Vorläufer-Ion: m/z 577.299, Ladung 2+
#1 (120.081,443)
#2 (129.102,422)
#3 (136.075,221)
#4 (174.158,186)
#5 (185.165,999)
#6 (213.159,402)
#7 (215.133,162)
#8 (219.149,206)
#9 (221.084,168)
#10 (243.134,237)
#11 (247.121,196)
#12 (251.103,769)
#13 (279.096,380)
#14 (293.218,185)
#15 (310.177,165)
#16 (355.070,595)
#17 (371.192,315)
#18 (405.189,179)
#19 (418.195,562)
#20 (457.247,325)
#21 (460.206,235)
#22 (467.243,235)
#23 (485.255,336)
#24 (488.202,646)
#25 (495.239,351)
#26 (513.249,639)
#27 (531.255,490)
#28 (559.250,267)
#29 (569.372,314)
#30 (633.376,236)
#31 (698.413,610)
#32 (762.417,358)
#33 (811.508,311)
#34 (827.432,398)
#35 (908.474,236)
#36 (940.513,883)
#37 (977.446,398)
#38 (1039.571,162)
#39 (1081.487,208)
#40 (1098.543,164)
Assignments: 136.075 = Imm-Y, 251.103 = a2, 279.096 = b2, 633.376 = y5, 762.417 = y6, 811.508 = y7-CH4SO
Interpretation: DYLEVLVM[Oxidation]R (90%)
Formula: C51H84N12O16S; Theoretical neutral mass: 1152.5849 Da; Share of listed intensity explained: 16%; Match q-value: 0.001; Measured neutral mass: 1152.583 Da

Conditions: Proteins were subjected to digestion with trypsin.